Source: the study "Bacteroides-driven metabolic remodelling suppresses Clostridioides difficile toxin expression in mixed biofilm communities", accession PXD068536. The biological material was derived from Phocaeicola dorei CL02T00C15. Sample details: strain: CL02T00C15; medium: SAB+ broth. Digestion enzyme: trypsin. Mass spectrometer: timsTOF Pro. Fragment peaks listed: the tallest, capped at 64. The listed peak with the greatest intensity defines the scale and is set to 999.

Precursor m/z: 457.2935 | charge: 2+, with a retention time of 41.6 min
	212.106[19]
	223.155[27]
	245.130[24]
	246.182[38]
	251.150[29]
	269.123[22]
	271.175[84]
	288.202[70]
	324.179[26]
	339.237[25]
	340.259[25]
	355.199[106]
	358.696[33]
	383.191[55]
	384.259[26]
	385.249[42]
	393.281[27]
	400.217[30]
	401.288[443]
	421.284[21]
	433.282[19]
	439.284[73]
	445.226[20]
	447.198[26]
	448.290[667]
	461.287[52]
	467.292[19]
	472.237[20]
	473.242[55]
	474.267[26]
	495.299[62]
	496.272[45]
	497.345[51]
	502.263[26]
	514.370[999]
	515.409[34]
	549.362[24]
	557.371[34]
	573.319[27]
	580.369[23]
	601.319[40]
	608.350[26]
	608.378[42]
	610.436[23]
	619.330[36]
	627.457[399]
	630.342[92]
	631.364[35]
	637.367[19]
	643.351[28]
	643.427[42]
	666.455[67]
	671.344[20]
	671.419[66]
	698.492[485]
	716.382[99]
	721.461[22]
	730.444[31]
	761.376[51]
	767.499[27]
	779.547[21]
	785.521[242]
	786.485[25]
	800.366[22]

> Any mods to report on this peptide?
No, none.

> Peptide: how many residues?
Length: 8 residues.

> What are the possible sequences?
QSALLIIR
Assignment confidence: almost certain

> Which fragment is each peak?
288.202 = y2, 401.288 = y3, 514.370 = y4, 627.457 = y5, 698.492 = y6, 785.521 = y7, 400.217 = b4, 271.175 = y2-NH3, 384.259 = y3-NH3, 497.345 = y4-NH3, 610.436 = y5-NH3, 767.499 = y7-H2O, 269.123 = b3-H2O, 383.191 = b4-NH3, 495.299 = b5-H2O, 496.272 = b5-NH3, 608.378 = b6-H2O, 721.461 = b7-H2O, 448.290 = parent-H2O^2, 340.259 = int LLI

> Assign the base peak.
The ion observed at m/z 514.370 is y4. It represents the last 4 residues (LIIR), charge 1+.

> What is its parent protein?
Endonuclease/exonuclease/phosphatase family protein (FSA04_14190, A0A5C6L227), residues 170 to 177 (not unique: other genes encoding it, 4).

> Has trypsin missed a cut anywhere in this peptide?
Count: 0.

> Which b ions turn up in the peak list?
b4.